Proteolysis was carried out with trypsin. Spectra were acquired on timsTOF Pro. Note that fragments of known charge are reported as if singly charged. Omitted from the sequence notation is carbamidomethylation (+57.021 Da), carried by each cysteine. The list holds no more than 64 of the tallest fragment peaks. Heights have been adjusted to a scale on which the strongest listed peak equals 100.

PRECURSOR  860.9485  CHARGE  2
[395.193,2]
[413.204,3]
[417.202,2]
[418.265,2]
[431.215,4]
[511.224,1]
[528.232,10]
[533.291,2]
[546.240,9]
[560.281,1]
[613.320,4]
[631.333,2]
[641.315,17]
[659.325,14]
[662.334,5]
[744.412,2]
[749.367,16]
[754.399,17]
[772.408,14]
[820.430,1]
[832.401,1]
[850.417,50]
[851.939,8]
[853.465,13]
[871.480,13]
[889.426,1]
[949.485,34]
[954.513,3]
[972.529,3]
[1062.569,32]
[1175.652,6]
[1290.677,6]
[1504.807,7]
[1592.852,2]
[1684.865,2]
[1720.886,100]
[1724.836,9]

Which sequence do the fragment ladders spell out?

The neutral mass calculated from the precursor m/z 860.9485 and charge 2+ is 1719.882 Da.

The y ions, taken from the C-terminus, build up from water plus a proton (19.018):
y 418.265: +399.247 = an unassigned stretch
y 533.291: +115.026 = D
y 662.334: +129.043 = E
y 749.367: +87.033 = S
y 850.417: +101.050 = T
y 949.485: +99.068 = V
y 1062.569: +113.084 = L/I
y 1175.652: +113.083 = L/I
y 1290.677: +115.025 = D
y 1504.807: +214.130 = tentatively L/I + T, order unknown
MH+ - last y ion: 216.08 = tentatively D + T, or E + S, order unknown

b ladder from the N-terminus, baseline proton = 1.007:
b 431.215: +430.208 = an unassigned stretch
b 546.240: +115.025 = D
b 659.325: +113.085 = L/I
b 772.408: +113.083 = L/I
b 871.480: +99.072 = V
b 972.529: +101.049 = T

Putting the steps together: [216.08][214.130]DLLVTSED[399.247]. This is not a full sequence. I and L are not distinguished.

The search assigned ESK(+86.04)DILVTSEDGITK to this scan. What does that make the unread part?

The gap of 216.08 is ES, calculated 216.075.
The gap of 214.130 is K(+86.04), calculated 214.132.
The gap of 399.247 is GITK, calculated 399.248.
The whole peptide comes to 1719.878 Da, against 1719.882 measured.

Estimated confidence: 90%
Ions assigned: 413.204: b3-H2O; 417.202: y8-NH3 2+; 418.265: y4; 431.215: b3; 528.232: b4-H2O; 533.291: y5; 546.240: b4; 631.333: a5; 641.315: b5-H2O; 659.325: b5; 662.334: y6; 744.412: a6; 749.367: y7; 754.399: b6-H2O; 772.408: b6; 832.401: y8-H2O; 850.417: y8; 851.939: precursor-H2O 2+; 853.465: b7-H2O; 871.480: b7; 949.485: y9; 954.513: b8-H2O; 972.529: b8; 1062.569: y10; 1175.652: y11; 1290.677: y12; 1504.807: y13; 1720.886: precursor